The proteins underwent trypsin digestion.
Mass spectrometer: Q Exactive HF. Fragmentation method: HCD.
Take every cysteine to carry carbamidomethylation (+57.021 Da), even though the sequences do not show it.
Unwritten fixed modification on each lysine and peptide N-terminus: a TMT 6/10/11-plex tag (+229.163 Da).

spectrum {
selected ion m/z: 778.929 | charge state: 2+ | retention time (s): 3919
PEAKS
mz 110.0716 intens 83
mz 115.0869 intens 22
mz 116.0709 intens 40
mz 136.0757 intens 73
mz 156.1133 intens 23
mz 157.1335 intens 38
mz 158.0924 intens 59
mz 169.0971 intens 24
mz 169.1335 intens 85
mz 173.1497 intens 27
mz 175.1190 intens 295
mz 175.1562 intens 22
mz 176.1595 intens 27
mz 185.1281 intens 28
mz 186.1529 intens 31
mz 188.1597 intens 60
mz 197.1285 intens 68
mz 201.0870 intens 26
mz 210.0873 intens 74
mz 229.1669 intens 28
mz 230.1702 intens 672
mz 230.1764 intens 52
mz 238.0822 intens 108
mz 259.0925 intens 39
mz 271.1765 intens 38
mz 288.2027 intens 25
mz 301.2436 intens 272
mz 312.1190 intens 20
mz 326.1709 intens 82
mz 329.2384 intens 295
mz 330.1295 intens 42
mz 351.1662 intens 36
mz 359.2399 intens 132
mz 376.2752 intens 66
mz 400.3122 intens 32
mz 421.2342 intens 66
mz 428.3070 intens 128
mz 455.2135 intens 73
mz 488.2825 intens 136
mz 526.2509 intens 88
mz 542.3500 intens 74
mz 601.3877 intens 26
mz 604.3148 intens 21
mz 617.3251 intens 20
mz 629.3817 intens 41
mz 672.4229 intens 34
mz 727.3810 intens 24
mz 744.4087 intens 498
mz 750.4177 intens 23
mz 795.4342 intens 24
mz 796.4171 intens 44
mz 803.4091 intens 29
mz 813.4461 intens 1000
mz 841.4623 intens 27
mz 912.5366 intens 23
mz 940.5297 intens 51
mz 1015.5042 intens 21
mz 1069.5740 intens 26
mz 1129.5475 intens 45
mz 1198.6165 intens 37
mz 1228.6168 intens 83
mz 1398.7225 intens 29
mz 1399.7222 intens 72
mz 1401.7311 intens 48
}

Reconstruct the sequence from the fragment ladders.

The precursor at m/z 778.929, charge 2+, has a neutral mass of 1555.843 Da.

With water plus a proton (19.018) as the starting point, the y ladder from the C-terminus reads:
y1 175.1190: +156.1012 = R
y2 288.2027: +113.0837 = L/I
y3 359.2399: +71.0372 = A
y4 488.2825: +129.0426 = E
y5 617.3251: +129.0426 = E
y7 813.4461: +196.1210 = a gap that fits P + V (order open)
y9 1015.5042: +202.0581 = a gap that fits A + M, or D + S (order open)
y10 1129.5475: +114.0433 = N
y11 1228.6168: +99.0693 = V
The gap from the last y ion to the whole peptide (MH+) is 328.23, which corresponds to V with the terminal +229.16

b ions read from the N-terminal end; the starting point is a proton (1.007):
b1 329.2384: +328.2311 = V with the terminal +229.16
b2 428.3070: +99.0686 = V
b3 542.3500: +114.0430 = N
b4 629.3817: +87.0317 = S
b5 744.4087: +115.0270 = D
b6 841.4623: +97.0536 = P
b7 940.5297: +99.0674 = V
b8 1069.5740: +129.0443 = E
b9 1198.6165: +129.0425 = E
From the last b ion to the whole peptide (MH+ - H2O): 340.22 = an unassigned stretch

Peptide matched to the spectrum: VVNSDPVEEAIR, computed mass 1555.841 Da. The steps do not tell L from I, so the letters chosen there are not shown by the ladders.

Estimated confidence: 99%
Assigned peaks: 157.1335 [int(AI-CO)]; 158.0924 [y1-NH3]; 169.1335 [int(PV-CO)]; 175.1190 [y1]; 185.1281 [int(AI)]; 197.1285 [int(PV)]; 201.0870 [int(EA)]; 230.1702 [cleaved tag]; 259.0925 [int(EE)]; 271.1765 [y2-NH3]; 288.2027 [y2]; 301.2436 [a1]; 312.1190 [int(EEA-H2O)]; 326.1709 [int(PVE)]; 329.2384 [b1]; 330.1295 [int(EEA)]; 359.2399 [y3]; 400.3122 [a2]; 428.3070 [b2]; 455.2135 [int(PVEE)]; 488.2825 [y4]; 526.2509 [int(PVEEA)]; 542.3500 [b3]; 601.3877 [a4]; 617.3251 [y5]; 629.3817 [b4]; 727.3810 [b5-NH3]; 744.4087 [b5]; 795.4342 [y7-H2O]; 796.4171 [y7-NH3]; 813.4461 [y7]; 841.4623 [b6]; 912.5366 [a7]; 940.5297 [b7]; 1015.5042 [y9]; 1069.5740 [b8]; 1129.5475 [y10]; 1198.6165 [b9]; 1228.6168 [y11]